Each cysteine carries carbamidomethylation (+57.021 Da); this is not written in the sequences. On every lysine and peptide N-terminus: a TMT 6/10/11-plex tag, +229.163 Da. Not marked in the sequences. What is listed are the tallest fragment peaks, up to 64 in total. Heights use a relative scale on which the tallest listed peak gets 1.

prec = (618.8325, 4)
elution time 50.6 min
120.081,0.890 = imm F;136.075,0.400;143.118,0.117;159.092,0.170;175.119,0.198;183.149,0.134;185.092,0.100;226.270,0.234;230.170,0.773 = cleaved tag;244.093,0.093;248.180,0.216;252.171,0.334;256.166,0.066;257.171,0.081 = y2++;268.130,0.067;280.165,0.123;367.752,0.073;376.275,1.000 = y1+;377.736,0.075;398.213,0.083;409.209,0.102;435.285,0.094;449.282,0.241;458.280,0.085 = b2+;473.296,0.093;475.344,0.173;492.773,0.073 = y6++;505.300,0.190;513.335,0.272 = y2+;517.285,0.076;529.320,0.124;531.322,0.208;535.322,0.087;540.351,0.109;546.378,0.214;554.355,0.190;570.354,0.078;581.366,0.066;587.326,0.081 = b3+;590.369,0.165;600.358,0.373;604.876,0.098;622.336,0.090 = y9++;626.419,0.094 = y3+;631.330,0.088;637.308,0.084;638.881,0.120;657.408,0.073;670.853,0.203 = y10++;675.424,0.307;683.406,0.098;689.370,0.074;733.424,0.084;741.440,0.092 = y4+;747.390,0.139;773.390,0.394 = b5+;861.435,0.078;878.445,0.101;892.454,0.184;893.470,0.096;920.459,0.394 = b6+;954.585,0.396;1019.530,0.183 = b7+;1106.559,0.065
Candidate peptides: {"LDEEGFVLPSTANEDIHK": "firm"}
Modified residues: only the fixed ones; Explained intensity: 40%; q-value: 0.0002; Protein match: FAST kinase domain-containing protein 3, mitochondrial (FASTKD3, Q14CZ7); Observed mass: 2471.301 Da; Order not fixed by the main ion series: L1-D2, E4-G5, S10-A12, N13-E14

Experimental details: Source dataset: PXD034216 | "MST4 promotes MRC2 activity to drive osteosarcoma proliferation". The sample was obtained from Homo sapiens. Conditions of this sample: strain: SaOS-2; material: osteosarcoma cells; tmt mix: MST4 overexpression and empty vector control, three replicates each. Digested with trypsin. Instrument used: Orbitrap Fusion. Fragmentation used: HCD.